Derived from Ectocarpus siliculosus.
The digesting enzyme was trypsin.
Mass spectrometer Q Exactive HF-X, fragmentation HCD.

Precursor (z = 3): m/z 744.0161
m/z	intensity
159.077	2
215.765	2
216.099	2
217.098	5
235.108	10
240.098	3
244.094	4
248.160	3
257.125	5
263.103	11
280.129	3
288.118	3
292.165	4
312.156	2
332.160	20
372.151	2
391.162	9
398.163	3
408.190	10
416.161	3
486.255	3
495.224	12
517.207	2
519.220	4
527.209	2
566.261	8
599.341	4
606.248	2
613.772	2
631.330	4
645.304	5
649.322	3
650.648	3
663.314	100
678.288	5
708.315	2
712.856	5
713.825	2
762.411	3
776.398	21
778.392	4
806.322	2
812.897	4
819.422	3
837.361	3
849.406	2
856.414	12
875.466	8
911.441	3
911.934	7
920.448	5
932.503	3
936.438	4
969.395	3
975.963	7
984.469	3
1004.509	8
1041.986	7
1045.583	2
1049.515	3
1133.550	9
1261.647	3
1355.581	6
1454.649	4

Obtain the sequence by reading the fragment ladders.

Precursor m/z 744.0161 at 3+ works out to 2229.026 Da neutral mass.

y series, reading in from the C-terminus, initial value water plus a proton (19.018):
y2 248.160: +229.142 = a mass that would fit K + T
y3 408.190: +160.030 = C(+57.02)
y4 495.224: +87.034 = S
y5 566.261: +71.037 = A
y6 663.314: +97.053 = P
y7 776.398: +113.084 = L/I
y8 875.466: +99.068 = V
y9 1004.509: +129.043 = E
y10 1133.550: +129.041 = E
y11 1261.647: +128.097 = K
Taking the last y ion from MH+ leaves 968.39 = a stretch of undetermined residues

b ions read from the N-terminal end; the starting point is a proton (1.007):
b2 263.103: +262.096 = a mass that would fit D + F, or M + M
b3 391.162: +128.059 = Q
b4 519.220: +128.058 = Q
b5 606.248: +87.028 = S
b(n) 969.395: +363.147 = a stretch of undetermined residues
b(n) 1355.581: +386.186 = a stretch of undetermined residues
b(n) 1454.649: +99.068 = V

That gives [262.096]QQS[363.147]KEEVLPASC[+57.0215][229.142]; these steps do not settle the rest. L stands for leucine or isoleucine, which have the same mass.

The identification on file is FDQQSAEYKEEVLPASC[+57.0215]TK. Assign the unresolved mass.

262.096 Da is FD, whose residues add up to 262.095.
363.147 Da is AEY, whose residues add up to 363.143.
229.142 Da is TK, whose residues add up to 229.143.
Whole peptide: calculated 2229.026 Da, measured 2229.026.

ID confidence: 99%
Fragment annotation: {"159.077": "int(SA)", "216.099": "int(QS)", "235.108": "a2+", "244.094": "int(DQ)", "248.160": "y2+", "257.125": "int(QQ)", "263.103": "b2+", "288.118": "int(SAE)", "292.165": "int(YK)", "332.160": "y6++", "372.151": "int(DQQ)", "391.162": "b3+", "408.190": "y3+", "416.161": "int(PASC[+57.0215])", "486.255": "int(KEEV)", "495.224": "y4+", "517.207": "int(PASC[+57.0215]T)", "519.220": "b4+", "566.261": "y5+", "606.248": "b5+", "613.772": "b10++", "631.330": "y11++", "645.304": "y6-H2O+", "663.314": "y6+", "678.288": "b11++", "712.856": "y12++", "776.398": "y7+", "812.897": "y14++", "856.414": "y15++", "875.466": "y8+", "911.441": "y16-H2O++", "911.934": "b16++", "920.448": "y16++", "969.395": "b8+", "975.963": "y17-NH3++", "984.469": "y17++", "1004.509": "y9+", "1041.986": "y18++", "1133.550": "y10+", "1261.647": "y11+", "1355.581": "b11+", "1454.649": "b12+"}